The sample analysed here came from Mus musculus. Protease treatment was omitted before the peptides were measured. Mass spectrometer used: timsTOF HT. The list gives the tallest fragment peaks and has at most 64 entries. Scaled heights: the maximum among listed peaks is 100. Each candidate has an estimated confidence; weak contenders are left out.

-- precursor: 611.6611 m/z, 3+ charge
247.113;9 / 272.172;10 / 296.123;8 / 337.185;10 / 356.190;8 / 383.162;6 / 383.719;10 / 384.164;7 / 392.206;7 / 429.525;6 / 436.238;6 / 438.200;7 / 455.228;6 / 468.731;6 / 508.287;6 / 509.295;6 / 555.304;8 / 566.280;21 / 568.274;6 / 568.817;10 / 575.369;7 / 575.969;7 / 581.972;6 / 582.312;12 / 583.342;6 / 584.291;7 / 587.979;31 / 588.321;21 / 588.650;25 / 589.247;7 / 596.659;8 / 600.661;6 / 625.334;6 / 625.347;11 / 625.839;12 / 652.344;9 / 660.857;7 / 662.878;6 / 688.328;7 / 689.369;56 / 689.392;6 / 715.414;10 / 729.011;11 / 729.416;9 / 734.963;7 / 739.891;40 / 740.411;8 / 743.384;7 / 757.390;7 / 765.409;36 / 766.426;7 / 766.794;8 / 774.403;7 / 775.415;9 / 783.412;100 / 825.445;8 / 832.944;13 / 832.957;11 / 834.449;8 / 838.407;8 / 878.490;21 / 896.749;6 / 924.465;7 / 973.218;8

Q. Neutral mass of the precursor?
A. The neutral mass is 1831.961 Da, from (m/z − 1.00728) × 3.

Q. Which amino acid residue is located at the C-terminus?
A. The residue is arginine (R).

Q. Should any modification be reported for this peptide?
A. No.

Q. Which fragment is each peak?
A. 272.172 [y2 +PR], 566.280 [y4 +MY], 765.409 [y6 +AK], 878.490 [y7 +L], 625.334 [y12^2], 660.857 [y13^2 +A], 689.369 [y14^2 +G], 739.891 [y15^2 +T], 783.412 [y16^2 +S], 832.944 [y17^2 +V], 587.979 [y18^3 +P], 588.321 [y11-NH3^2], 652.344 [y13-NH3^2], 774.403 [y16-H2O^2], 337.185 [b4-H2O], 838.407 [b11-H2O], 625.347 [b15-H2O^2], 625.839 [b15-NH3^2]

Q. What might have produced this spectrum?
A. APVSTGAGGGTVLAKMYPR
ID confidence: 99%